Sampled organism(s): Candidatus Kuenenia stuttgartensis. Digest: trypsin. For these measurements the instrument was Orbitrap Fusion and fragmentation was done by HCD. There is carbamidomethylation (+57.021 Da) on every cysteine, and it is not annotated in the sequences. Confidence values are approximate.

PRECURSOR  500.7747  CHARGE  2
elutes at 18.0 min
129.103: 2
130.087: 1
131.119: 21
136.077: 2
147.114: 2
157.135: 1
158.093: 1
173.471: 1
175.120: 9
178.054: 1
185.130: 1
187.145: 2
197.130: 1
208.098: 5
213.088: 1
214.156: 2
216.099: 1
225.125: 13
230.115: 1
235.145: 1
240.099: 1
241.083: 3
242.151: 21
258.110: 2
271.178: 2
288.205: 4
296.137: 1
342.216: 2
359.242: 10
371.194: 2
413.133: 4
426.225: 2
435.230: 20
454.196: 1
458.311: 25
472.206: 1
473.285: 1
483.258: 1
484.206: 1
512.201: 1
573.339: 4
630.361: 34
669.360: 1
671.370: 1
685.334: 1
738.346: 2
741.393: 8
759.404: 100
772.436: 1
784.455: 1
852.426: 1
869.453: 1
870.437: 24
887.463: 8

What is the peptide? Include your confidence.
- LQEGDVALR | 0.99

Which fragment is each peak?
157.135 is internal-AL-CO; 158.093 is y1-NH3; 175.120 is y1; 185.130 is internal-AL; 214.156 is a2; 225.125 is b2-NH3; 230.115 is internal-QE-CO; 240.099 is internal-QE-H2O; 242.151 is b2; 258.110 is internal-QE; 271.178 is y2-NH3; 288.205 is y2; 342.216 is y3-NH3; 359.242 is y3; 371.194 is b3; 435.230 is y8-H2O++; 458.311 is y4; 573.339 is y5; 630.361 is y6; 741.393 is y7-H2O; 759.404 is y7; 869.453 is y8-H2O; 870.437 is y8-NH3; 887.463 is y8

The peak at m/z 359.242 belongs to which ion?
The ion y3 accounts for m/z 359.242: the last 3 residues (ALR), charge 1+.

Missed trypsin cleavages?
Missed cleavages: none.